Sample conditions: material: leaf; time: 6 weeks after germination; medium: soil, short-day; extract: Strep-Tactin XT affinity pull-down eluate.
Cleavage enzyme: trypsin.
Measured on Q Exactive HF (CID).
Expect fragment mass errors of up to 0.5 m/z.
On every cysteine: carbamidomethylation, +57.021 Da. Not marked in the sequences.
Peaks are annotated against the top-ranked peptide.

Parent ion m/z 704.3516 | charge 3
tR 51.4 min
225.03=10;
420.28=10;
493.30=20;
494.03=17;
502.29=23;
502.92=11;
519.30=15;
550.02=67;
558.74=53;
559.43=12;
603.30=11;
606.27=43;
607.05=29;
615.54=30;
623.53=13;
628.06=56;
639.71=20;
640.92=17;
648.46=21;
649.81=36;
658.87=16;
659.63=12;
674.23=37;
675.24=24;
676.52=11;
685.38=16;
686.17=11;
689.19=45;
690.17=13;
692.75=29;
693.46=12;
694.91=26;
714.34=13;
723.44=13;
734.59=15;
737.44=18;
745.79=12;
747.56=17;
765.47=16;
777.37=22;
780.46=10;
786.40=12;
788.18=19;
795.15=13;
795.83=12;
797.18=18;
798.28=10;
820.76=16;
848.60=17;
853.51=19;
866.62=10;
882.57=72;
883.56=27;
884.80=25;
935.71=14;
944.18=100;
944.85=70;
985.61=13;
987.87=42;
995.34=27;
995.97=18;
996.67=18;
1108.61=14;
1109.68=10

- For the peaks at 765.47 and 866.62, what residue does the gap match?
  Observed 101.15, residue mass 101.05, matched to threonine (T).

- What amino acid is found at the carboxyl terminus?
  Residue: arginine (R).

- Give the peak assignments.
  225.03  b2
420.28  y3
502.29  b9^2 or y4-NH3
519.30  y4
550.02  b10-H2O^2
558.74  b10^2
615.54  b11^2
623.53  y10^2
648.46  y5
658.87  b12^2 or y17^3
674.23  y11^2
765.47  b7
788.18  b14-H2O^2
795.15  y13^2
797.18  b14^2
866.62  b8
882.57  y7
883.56  y7 isotope
944.18  y16^2
987.87  y17^2
1108.61  y9
1109.68  y9 isotope

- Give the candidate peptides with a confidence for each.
  #1 HSPNSLETHLLSFEVNMR [almost certain]